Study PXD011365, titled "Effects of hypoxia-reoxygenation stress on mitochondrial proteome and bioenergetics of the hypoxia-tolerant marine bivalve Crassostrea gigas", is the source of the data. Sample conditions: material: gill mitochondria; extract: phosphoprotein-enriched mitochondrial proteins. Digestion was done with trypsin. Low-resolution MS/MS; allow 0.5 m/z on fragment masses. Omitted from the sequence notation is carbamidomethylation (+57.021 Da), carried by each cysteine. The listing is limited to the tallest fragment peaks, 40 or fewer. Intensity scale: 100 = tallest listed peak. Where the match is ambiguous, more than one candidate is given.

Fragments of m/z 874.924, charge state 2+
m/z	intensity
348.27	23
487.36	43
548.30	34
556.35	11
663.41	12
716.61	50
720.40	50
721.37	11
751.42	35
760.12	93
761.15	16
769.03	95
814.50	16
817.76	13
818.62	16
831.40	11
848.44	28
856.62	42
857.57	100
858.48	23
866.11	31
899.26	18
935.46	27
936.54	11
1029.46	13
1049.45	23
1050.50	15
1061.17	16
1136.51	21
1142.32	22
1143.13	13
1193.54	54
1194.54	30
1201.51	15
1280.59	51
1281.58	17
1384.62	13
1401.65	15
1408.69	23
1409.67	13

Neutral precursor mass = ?
Take the m/z, subtract 1.00728, multiply what remains by 2, and you get 1747.833 Da.

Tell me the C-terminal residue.
Lysine, K.

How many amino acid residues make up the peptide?
It contains 17 residues.

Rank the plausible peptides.
LVQQSGSNSQGDSLSNK, probability 99%

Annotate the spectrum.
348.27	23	y3
487.36	43	?
548.30	34	y5
556.35	11	b5
663.41	12	y6
716.61	50	?
720.40	50	y7
721.37	11	y7+i
751.42	35	?
760.12	93	?
761.15	16	?
769.03	95	y15^2
814.50	16	b8
817.76	13	?
818.62	16	y16^2
831.40	11	y8-NH3
848.44	28	y8
856.62	42	?
857.57	100	?
858.48	23	?
866.11	31	precursor-H2O^2
899.26	18	?
935.46	27	y9
936.54	11	y9+i
1029.46	13	b10
1049.45	23	y10
1050.50	15	y10+i
1061.17	16	?
1136.51	21	y11
1142.32	22	?
1143.13	13	?
1193.54	54	y12
1194.54	30	y12+i
1201.51	15	b12
1280.59	51	y13
1281.58	17	y13+i
1384.62	13	b14-NH3
1401.65	15	b14
1408.69	23	y14
1409.67	13	y14+i

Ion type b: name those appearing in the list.
b5, b8, b10, b12 and b14.

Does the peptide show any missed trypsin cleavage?
No.

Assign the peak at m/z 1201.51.
That peak, m/z 1201.51, is b12: the first 12 residues (LVQQSGSNSQGD), charge 1+.